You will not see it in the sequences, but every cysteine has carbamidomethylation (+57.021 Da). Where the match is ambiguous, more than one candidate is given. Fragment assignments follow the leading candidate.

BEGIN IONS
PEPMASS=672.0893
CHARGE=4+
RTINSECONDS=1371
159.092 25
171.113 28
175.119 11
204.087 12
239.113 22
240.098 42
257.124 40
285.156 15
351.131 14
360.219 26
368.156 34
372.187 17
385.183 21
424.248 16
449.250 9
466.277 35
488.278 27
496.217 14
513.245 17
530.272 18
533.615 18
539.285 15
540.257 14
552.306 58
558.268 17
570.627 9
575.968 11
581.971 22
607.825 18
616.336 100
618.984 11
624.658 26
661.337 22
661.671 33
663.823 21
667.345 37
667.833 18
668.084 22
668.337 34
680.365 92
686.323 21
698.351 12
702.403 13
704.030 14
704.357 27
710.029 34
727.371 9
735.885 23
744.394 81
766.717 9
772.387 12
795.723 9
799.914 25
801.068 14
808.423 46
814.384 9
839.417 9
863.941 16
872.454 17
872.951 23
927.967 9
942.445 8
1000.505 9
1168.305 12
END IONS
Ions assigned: 159.092 -> immonium W | 171.113 -> b2+ | 257.124 -> y2-H2O+ | 285.156 -> b3+ | 372.187 -> b4+ | 385.183 -> int QQQ | 488.278 -> y8++ | 513.245 -> int QQQQ | 530.272 -> a5+ | 539.285 -> y13+++ | 540.257 -> b5-H2O+ | 552.306 -> y9++ | 558.268 -> b5+ | 581.971 -> y14+++ | 607.825 -> y10-NH3++ | 616.336 -> y10++ | 624.658 -> y15+++ | 667.345 -> y16+++ | 667.833 -> precursor-NH3++++ | 668.084 -> precursor-NH3++++ M+1 | 668.337 -> precursor-NH3++++ M+2 | 680.365 -> y11++ | 686.323 -> b6+ | 710.029 -> y17+++ | 735.885 -> y12-NH3++ | 744.394 -> y12++ | 799.914 -> y13-NH3++ | 801.068 -> y19+++ | 808.423 -> y13++ | 814.384 -> b7+ | 863.941 -> y14-NH3++ | 872.454 -> y14++ | 872.951 -> y14++ M+1 | 927.967 -> y15-NH3++ | 942.445 -> b8+ | 1000.505 -> y16++
What it could be:
1) GLNSWQQQQQQQQQPRPPPRQQ (confidence 0.99)
Modifications: none; Chemical formula: C113H177N41O36; Calculated monoisotopic mass: 2684.3280 Da; Matched intensity: 68%; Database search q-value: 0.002

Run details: The enzyme used for digestion was trypsin. Fragmentation was carried out by HCD.